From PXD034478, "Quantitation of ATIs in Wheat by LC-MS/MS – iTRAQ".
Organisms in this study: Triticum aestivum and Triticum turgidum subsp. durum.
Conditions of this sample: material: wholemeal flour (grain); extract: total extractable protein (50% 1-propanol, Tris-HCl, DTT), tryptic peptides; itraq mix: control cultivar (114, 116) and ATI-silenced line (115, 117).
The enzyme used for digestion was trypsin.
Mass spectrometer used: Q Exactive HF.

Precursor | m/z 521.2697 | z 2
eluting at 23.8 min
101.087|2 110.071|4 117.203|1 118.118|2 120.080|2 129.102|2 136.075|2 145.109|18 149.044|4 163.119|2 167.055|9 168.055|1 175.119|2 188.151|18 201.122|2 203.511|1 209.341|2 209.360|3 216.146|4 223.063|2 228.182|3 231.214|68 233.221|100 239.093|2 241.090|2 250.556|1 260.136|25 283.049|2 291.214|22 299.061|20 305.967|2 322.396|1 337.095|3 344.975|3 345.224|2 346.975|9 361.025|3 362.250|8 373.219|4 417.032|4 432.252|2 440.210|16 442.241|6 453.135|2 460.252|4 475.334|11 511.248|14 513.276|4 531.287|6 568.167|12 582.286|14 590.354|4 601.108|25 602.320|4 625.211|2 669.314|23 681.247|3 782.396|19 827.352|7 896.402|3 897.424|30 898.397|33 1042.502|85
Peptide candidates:
1. (itraq4)-DLSAAC(mmts)K(itraq4) 99%
PTMs: an iTRAQ 4-plex tag on the N-terminus, methylthio (MMTS) blocking on C6 and an iTRAQ 4-plex tag on K7; Mass error: +1.0 ppm; Share of listed intensity explained: 26%; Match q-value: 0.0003; Stretches of unproven order: none
Explained peaks:
291.214: y1
440.210: y2
511.248: y3
582.286: y4
669.314: y5
782.396: y6
260.136: b1
373.219: b2
460.252: b3
531.287: b4
602.320: b5
442.241: b3-H2O
513.276: b4-H2O
345.224: a2
432.252: a3
145.109: whole tag